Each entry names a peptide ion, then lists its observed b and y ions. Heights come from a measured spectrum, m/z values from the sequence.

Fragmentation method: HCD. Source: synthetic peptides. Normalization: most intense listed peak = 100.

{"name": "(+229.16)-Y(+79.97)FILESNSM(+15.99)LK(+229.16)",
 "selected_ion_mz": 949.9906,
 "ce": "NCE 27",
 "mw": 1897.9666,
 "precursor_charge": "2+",
 "mzs": [376.276,473.200,489.360,620.268,636.395,723.427,733.352,837.470,846.436,924.502,975.479,1053.545,1166.629,1176.554,1279.713,1410.621,1426.781],
 "intensities": [100,48,31,27,10,20,64,12,59,67,77,47,31,20,11,9,12],
 "assignment": ["y(1)","b(1)","y(2)","b(2)","y(3)","y(4)","b(3)","y(5)","b(4)","y(6)","b(5)","y(7)","y(8)","b(7)","y(9)","b(9)","y(10)"]}

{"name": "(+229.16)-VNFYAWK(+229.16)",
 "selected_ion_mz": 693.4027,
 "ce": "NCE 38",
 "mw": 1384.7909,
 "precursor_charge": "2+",
 "mzs": [329.239,376.276,443.282,562.355,590.350,633.392,753.413,796.456,824.450,943.524,1010.530,1057.567],
 "intensities": [68,74,55,100,48,59,51,43,51,18,12,42],
 "assignment": ["b(1)","y(1)","b(2)","y(2)","b(3)","y(3)","b(4)","y(4)","b(5)","y(5)","b(6)","y(6)"]}

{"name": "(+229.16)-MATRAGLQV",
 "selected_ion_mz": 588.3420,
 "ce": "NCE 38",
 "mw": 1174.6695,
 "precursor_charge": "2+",
 "mzs": [118.086,246.145,345.202,359.229,361.211,380.720,409.231,432.248,465.773,487.287,529.803,533.295,643.389,689.397,744.436,815.473,817.455,930.539,1058.598],
 "intensities": [9,27,38,4,51,9,15,29,29,4,100,24,7,4,24,58,5,11,4],
 "assignment": ["y(1)","y(2)","b(4)++","y(3)","b(1)","b(5)++","b(6)++","b(2)","b(7)++","y(5)","b(8)++","b(3)","y(6)","b(4)","y(7)","y(8)","b(6)","b(7)","b(8)"]}

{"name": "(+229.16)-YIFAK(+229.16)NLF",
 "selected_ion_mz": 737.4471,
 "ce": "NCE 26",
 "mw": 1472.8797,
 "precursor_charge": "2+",
 "mzs": [393.234,506.318,541.344,598.366,653.386,654.908,724.423,750.471,821.508,968.577,1081.661],
 "intensities": [29,28,19,45,13,100,12,11,18,39,36],
 "assignment": ["b(1)","b(2)","b(5)++","b(6)++","b(3)","b(7)++","b(4)","y(4)","y(5)","y(6)","y(7)"]}

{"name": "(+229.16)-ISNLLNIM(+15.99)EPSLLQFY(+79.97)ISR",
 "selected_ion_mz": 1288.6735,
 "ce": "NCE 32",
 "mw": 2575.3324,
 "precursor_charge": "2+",
 "mzs": [175.119,262.151,343.254,375.235,430.286,544.329,618.265,657.413,765.333,770.497,884.540,893.392,997.624,1006.476,1119.560,1206.592,1273.702,1303.645,1432.687,1579.723],
 "intensities": [26,19,77,11,24,58,21,87,20,84,94,8,66,19,9,13,26,100,13,7],
 "assignment": ["y(1)","y(2)","b(1)","y(3)","b(2)","b(3)","y(4)","b(4)","y(5)","b(5)","b(6)","y(6)","b(7)","y(7)","y(8)","y(9)","b(9)","y(10)","y(11)","y(12)"]}

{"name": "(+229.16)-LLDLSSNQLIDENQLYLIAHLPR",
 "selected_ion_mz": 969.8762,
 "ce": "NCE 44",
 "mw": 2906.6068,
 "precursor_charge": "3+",
 "mzs": [175.119,272.172,343.254,385.256,456.338,522.315,571.365,593.352,684.449,706.436,771.481,819.520,858.513,972.556,982.583,1100.615,1326.783,1581.838],
 "intensities": [25,26,83,7,39,8,100,15,47,10,30,7,14,16,11,17,4,4],
 "assignment": ["y(1)","y(2)","b(1)","y(3)","b(2)","y(4)","b(3)","y(5)","b(4)","y(6)","b(5)","y(7)","b(6)","b(7)","y(8)","b(8)","b(10)","y(13)"]}

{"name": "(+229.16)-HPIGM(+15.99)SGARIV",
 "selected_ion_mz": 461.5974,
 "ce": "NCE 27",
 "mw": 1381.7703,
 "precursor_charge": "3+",
 "mzs": [118.086,184.118,231.170,232.645,289.187,301.685,317.697,367.229,375.202,387.271,391.215,403.713,434.731,458.309,460.255,463.242,464.282,508.781,515.330,577.366,602.362,634.387,749.397,806.419,919.503],
 "intensities": [2,3,1,7,22,3,35,100,6,2,30,4,5,5,1,2,5,40,24,18,50,13,8,67,4],
 "assignment": ["y(1)","b(1)++","y(2)","b(2)++","b(3)++","y(6)++","b(4)++","b(1)","y(7)++","y(3)","b(5)++","y(8)++","b(6)++","y(4)","y(9)++","b(7)++","b(2)","y(10)++","y(5)","b(3)","y(6)","b(4)","y(7)","y(8)","y(9)"]}

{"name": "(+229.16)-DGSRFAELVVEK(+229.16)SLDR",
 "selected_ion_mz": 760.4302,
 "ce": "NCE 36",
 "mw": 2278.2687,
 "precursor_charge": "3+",
 "mzs": [175.119,290.146,323.180,345.197,396.714,402.219,403.230,424.264,432.232,488.785,489.251,490.262,496.754,538.319,553.296,587.853,602.830,644.395,652.364,708.917,716.885,744.435,817.969,847.520,863.457,895.514,896.020,939.030,939.536,968.047,976.562,992.500,995.572,1053.086,1075.631,1174.699,1287.783,1634.932],
 "intensities": [100,4,8,16,1,1,3,17,3,2,2,5,21,6,10,4,14,14,6,1,6,6,7,5,2,3,3,3,3,12,5,4,4,49,5,3,2,2],
 "assignment": ["y(1)","y(2)","b(4)++","b(1)","b(5)++","b(2)","y(3)","y(5)++","b(6)++","y(6)++","b(3)","y(4)","b(7)++","y(7)++","b(8)++","y(8)++","b(9)++","y(9)++","b(10)++","y(10)++","b(11)++","y(11)++","y(12)++","y(5)","b(6)","b(12)++","y(13)++","b(13)++","y(14)++","y(15)++","y(6)","b(7)","b(14)++","b(15)++","y(7)","y(8)","y(9)","y(12)"]}

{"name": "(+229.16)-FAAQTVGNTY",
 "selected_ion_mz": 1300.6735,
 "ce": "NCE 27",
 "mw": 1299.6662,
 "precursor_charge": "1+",
 "mzs": [377.239,397.172,448.276,519.313,553.262,647.371,654.309,748.419,782.368,847.488,904.509,1018.552,1119.600],
 "intensities": [30,2,35,49,3,86,4,100,2,92,33,34,21],
 "assignment": ["b(1)","y(3)","b(2)","b(3)","y(5)","b(4)","y(6)","b(5)","y(7)","b(6)","b(7)","b(8)","b(9)"]}

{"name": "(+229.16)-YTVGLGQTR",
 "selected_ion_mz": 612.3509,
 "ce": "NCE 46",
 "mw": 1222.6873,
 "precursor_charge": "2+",
 "mzs": [175.119,276.167,393.234,404.225,461.247,494.281,574.331,593.350,631.352,650.371,730.421,763.455,820.477,831.468],
 "intensities": [82,15,63,4,12,74,6,32,17,100,10,14,13,15],
 "assignment": ["y(1)","y(2)","b(1)","y(3)","y(4)","b(2)","y(5)","b(3)","y(6)","b(4)","y(7)","b(5)","b(6)","y(8)"]}

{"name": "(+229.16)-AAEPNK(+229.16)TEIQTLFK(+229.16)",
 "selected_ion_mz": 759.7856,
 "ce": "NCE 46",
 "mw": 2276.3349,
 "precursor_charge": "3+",
 "mzs": [301.207,372.244,376.276,501.287,523.344,535.324,585.848,598.340,636.428,650.369,706.911,712.383,737.476,770.940,821.464,865.534,889.035,978.619,1069.641,1208.709,1299.731],
 "intensities": [98,82,61,100,44,9,10,7,13,28,8,14,16,6,2,7,1,4,2,2,2],
 "assignment": ["b(1)","b(2)","y(1)","b(3)","y(2)","b(6)++","b(7)++","b(4)","y(3)","b(8)++","b(9)++","b(5)","y(4)","b(10)++","b(11)++","y(5)","y(11)++","y(6)","b(6)","y(8)","b(8)"]}